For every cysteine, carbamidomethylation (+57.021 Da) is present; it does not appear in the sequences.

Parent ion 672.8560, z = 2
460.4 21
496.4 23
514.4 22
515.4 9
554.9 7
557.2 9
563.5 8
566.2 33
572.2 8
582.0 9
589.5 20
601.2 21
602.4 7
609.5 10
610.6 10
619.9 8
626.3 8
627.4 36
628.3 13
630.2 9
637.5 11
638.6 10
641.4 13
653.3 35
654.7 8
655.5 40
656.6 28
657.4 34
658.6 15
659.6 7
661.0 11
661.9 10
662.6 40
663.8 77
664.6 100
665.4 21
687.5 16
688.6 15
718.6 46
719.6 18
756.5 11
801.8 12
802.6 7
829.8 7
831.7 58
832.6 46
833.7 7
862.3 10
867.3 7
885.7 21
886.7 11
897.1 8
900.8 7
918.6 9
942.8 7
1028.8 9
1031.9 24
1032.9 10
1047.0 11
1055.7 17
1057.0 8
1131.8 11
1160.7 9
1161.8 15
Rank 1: AIESLLEEGIDR
P(correct): 99%
Modifications: none | Formula: C57H97N15O22 | Monoisotopic mass: 1343.6933 Da | Precursor mass error: +3.1 ppm | Measured neutral mass: 1343.697 Da | Residues whose order the peaks leave open: S4-L5, D11-R12
Assigned peaks:
y4 460.4
y5 589.5
y6 718.6
y7 831.7
y9 1031.9
y10 1160.7
y11++ 637.5
b5 514.4
b6 627.4
b7 756.5
b8 885.7
b9 942.8
b10 1055.7
b5-H2O 496.4
b6-H2O 609.5
precursor-H2O++ 663.8
b5 isotope 515.4
b6 isotope 628.3
y6 isotope 719.6
b8 isotope 886.7
y9 isotope 1032.9

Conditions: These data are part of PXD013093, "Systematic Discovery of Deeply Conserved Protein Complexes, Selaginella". Organism(s): Selaginella moellendorffii. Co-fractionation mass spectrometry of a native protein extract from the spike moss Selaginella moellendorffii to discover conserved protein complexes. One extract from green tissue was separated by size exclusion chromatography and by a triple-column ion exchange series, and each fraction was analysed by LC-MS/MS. Sample conditions: run type: fraction series; material: green tissue; extract: native protein extract, size exclusion chromatography; fraction: SEC fraction 33. Proteins were digested with trypsin. The mass spectrometer was Orbitrap Fusion Lumos. Fragments were measured at unit resolution, so match them within 0.5 m/z.